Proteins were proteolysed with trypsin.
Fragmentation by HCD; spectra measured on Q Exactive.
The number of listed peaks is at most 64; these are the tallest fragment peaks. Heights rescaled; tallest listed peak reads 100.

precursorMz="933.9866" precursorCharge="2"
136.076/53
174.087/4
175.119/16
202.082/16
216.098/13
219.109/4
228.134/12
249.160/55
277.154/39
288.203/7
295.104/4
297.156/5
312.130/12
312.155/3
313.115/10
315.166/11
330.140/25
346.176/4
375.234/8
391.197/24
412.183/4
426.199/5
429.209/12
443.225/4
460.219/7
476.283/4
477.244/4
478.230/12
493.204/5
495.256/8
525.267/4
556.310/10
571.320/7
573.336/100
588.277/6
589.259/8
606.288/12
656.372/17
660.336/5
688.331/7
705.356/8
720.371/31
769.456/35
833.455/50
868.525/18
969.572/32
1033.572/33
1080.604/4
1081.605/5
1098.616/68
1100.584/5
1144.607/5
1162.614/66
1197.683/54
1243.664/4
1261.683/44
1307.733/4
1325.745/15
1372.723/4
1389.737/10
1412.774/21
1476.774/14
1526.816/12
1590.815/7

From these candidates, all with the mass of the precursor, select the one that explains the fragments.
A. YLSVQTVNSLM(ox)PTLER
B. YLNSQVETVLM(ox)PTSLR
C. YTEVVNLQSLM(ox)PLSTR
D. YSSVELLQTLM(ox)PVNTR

Candidate B, YLNSQVETVLM(ox)PTSLR. Match counts for b and y ions: 3 for A, 18 for B, 5 for C and 1 for D.

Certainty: 99%
Fragment annotation:
ion	m/z
y1	175.12
y2	288.20
y3	375.23
y4	476.28
y5	573.34
y6	720.37
y7	833.46
y9	1033.57
y10	1162.61
y11	1261.68
y12	1389.74
y13	1476.77
y14	1590.82
b2	277.15
b3	391.20
b4	478.23
b5	606.29
b6	705.36
y5-NH3	556.31
y6-CH4SO	656.37
y7-CH4SO	769.46
y8-CH4SO	868.53
y9-CH4SO	969.57
y10-CH4SO	1098.62
y10-H2O	1144.61
y11-CH4SO	1197.68
y11-H2O	1243.66
y12-CH4SO	1325.75
y12-NH3	1372.72
y13-CH4SO	1412.77
y14-CH4SO	1526.82
b4-H2O	460.22
b5-H2O	588.28
b5-NH3	589.26
b6-NH3	688.33
a2	249.16
int. NS-CO	174.09
int. NS	202.08
int. SQ	216.10
int. LN	228.13
int. LNS-H2O	297.16
int. NSQ-H2O	312.13
int. LNS	315.17
int. NSQ	330.14
int. NSQV	429.21
int. LNSQ	443.23
Imm-Y	136.08